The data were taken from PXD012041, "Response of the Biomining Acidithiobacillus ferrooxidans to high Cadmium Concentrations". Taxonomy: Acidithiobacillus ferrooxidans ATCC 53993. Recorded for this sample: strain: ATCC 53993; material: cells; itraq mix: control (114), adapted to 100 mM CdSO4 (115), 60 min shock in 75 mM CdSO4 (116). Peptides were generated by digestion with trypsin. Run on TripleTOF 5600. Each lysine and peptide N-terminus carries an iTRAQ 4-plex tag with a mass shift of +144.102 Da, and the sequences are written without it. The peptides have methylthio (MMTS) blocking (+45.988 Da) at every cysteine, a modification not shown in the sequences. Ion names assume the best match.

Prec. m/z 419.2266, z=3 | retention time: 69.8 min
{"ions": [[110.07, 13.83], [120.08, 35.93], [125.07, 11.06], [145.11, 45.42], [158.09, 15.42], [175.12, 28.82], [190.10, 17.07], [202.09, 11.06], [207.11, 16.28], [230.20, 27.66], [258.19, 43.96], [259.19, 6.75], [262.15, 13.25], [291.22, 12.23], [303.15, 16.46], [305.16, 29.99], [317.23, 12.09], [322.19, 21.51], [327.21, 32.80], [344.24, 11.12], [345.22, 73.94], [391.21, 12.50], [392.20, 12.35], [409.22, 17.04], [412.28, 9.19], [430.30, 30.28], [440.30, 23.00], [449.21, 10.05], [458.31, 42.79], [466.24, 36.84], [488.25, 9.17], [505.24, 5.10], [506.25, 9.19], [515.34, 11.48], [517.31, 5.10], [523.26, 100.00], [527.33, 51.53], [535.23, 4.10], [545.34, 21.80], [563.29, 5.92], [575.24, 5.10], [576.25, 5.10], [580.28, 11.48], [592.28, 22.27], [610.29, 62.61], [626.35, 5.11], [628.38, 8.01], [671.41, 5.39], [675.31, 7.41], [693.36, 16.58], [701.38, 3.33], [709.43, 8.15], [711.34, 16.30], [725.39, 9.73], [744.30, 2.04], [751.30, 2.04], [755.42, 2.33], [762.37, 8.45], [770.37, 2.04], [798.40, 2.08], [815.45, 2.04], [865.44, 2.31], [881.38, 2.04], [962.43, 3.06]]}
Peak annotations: imm F (120.08) | cleaved tag (145.11) | y1-NH3 (158.09) | y1 (175.12) | a1 (230.20) | b1 (258.19) | y2-NH3 (305.16) | a2 (317.23) | y2 (322.19) | b2-H2O (327.21) | b2 (345.22) | y3-H2O (391.21) | y3-NH3 (392.20) | y3 (409.22) | b3-H2O (440.30) | b3 (458.31) | y4 (466.24) | y5-H2O (505.24) | y5 (523.26) | b4-H2O (527.33) | b4 (545.34) | y6-H2O (592.28) | y6 (610.29) | b5-H2O (628.38) | y7 (711.34)
Peptide call: ISISTSGGSFR (99%)
Modified residues: only the fixed ones; Chemical formula: C51[13C]3H90N15[15N]O18; Error: -8.8 ppm; Share of listed intensity explained: 71%; Bonds covered: 10 of 10; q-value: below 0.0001; From protein: Keratin, type II cytoskeletal 5 (KRT5, P13647); Position in protein: 74-84; Organism: Homo sapiens; Measured neutral mass: 1254.658 Da